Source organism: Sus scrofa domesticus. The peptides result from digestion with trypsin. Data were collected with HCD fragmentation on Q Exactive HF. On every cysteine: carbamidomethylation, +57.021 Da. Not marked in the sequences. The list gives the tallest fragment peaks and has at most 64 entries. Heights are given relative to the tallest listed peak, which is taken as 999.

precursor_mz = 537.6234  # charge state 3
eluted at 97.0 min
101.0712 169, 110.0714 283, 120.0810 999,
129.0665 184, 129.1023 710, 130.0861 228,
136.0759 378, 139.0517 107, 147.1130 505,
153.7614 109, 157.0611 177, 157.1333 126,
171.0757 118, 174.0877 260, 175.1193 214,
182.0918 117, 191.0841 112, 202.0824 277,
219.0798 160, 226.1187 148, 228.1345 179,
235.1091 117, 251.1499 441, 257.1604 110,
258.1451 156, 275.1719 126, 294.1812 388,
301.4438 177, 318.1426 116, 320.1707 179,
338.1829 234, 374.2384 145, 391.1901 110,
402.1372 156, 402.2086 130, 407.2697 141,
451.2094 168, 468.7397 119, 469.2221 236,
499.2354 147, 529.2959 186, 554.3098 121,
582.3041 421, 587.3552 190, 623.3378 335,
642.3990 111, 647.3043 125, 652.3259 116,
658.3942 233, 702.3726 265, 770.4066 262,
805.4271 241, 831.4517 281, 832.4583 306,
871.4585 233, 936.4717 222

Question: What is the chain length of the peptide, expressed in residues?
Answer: Residue count: 14.

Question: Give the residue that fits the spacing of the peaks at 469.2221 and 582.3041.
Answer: The residue matching the gap of 113.0820 is leucine or isoleucine (L/I), residue mass 113.0841.

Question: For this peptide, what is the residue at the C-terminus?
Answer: Residue: lysine (K).

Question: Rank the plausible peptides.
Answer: {"LHSMIVDLDNVVQK": 0.99}

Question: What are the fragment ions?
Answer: {"129.1023": "y1-H2O", "147.1130": "y1", "251.1499": "b2", "582.3041": "b5", "294.1812": "y5++", "110.0714": "imm(H)", "702.3726": "y6", "469.2221": "b4", "338.1829": "b3", "130.0861": "y1-NH3", "587.3552": "y5", "320.1707": "b3-H2O", "101.0712": "imm(Q)", "451.2094": "b4-H2O", "258.1451": "y2-NH3", "374.2384": "y3", "275.1719": "y2", "554.3098": "a5", "257.1604": "y2-H2O"}

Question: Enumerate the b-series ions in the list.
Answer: b2, b3, b4 and b5.